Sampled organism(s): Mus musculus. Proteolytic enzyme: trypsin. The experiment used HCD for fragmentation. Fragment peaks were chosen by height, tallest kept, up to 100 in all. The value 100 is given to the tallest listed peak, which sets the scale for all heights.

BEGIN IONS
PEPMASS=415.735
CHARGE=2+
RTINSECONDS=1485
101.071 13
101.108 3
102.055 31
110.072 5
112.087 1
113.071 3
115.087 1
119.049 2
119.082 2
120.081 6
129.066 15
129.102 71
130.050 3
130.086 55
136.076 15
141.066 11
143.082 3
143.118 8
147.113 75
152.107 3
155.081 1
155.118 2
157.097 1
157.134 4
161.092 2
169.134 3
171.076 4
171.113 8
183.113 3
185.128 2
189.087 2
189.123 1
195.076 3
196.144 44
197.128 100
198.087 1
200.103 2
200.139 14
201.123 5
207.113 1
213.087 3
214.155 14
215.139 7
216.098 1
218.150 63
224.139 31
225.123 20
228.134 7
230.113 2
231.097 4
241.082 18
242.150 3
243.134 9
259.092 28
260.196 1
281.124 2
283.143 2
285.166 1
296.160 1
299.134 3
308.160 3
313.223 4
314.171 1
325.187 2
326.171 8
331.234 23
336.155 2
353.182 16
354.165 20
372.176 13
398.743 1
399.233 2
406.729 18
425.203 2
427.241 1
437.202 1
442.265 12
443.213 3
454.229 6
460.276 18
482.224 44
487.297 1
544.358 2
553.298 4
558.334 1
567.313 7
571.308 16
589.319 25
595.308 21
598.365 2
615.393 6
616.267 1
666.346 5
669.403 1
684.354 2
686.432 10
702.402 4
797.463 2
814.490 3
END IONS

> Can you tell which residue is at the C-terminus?
K, that is, lysine.

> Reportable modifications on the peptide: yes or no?
No, there is none to report.

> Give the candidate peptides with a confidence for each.
1. QLEELAK (confidence 99%)

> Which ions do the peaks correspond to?
a1 (101.071) | immonium K (101.108) | immonium E (102.055) | y1-H2O (129.102) | y1-NH3 (130.086) | y1 (147.113) | int LA-CO (157.134) | int LA (185.128) | y2-H2O (200.139) | y2-NH3 (201.123) | a2 (214.155) | int LE-CO (215.139) | y2 (218.150) | b2-H2O (224.139) | b2-NH3 (225.123) | int EE-CO (231.097) | int EE-H2O (241.082) | b2 (242.150) | int LE (243.134) | int EE (259.092) | int ELA-H2O (296.160) | y3-H2O (313.223) | int ELA (314.171) | y3 (331.234) | b3-H2O (353.182) | b3-NH3 (354.165) | int LEE (372.176) | precursor-H2O++ (406.729) | y4-H2O (442.265) | int EELA (443.213) | y4 (460.276) | b4-H2O (482.224) | y5-H2O (571.308) | y5 (589.319) | b5-H2O (595.308) | b6-H2O (666.346) | b6 (684.354) | y6 (702.402)
Looks chimeric with: IGASTQAAQRLK, charge 3, m/z 415.24; its peaks: b2 (171.113) | y2 (260.196) | y4 (544.358) | y5 (615.393) | y6 (686.432) | y7 (814.490)